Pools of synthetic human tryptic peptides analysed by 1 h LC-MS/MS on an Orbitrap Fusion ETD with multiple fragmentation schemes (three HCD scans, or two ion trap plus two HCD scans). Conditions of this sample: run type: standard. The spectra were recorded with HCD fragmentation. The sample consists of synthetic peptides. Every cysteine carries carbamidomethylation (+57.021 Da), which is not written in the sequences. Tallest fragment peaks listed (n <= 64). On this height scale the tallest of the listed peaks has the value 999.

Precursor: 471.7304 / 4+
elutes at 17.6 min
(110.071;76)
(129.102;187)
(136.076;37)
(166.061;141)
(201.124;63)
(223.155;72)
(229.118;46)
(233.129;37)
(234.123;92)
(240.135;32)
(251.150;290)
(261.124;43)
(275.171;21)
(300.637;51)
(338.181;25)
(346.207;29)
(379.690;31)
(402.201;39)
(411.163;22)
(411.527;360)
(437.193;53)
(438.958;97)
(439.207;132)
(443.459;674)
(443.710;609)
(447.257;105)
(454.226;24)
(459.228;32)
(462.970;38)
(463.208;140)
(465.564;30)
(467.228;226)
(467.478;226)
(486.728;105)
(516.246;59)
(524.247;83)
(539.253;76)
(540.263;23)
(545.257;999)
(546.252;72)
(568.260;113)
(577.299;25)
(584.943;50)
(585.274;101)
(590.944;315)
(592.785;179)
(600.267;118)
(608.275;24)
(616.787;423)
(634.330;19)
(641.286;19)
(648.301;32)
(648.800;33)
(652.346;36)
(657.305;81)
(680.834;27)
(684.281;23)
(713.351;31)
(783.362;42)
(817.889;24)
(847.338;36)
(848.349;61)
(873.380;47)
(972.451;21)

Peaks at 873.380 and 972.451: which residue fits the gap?
A residue mass of 99.068, that of valine (V), matches the observed gap of 99.071.

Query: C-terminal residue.
That is arginine (R).

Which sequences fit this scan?
  IHSGEKPYVCIHCQR 99%

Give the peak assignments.
- y13^3+, 545.257
- y14^4+, 443.459
- y14^4+ isotope, 443.710
- y9^2+, 616.787
- y9^3+, 411.527
- y14^3+, 590.944
- b2, 251.150
- precursor-18^4+, 467.228
- precursor-17^4+, 467.478
- y3, 463.208
- y4, 600.267
- y8^2+, 568.260
- y7^2+, 486.728
- b5, 524.247
- imm H, 110.071
- a2, 223.155
- y12^3+, 516.246
- y6^2+, 437.193
- y4^2+, 300.637
- y6, 873.380
- PY internal, 261.124
- SGEK internal, 402.201
- PY-28 internal, 233.129
- imm Y, 136.076
- b6, 652.346
- y5, 713.351
- y10^2+, 680.834
- b3, 338.181
- y10^3+, 454.226
- y9-17^2+, 608.275
- HSGE internal, 411.163
- y7, 972.451
- b6-18, 634.330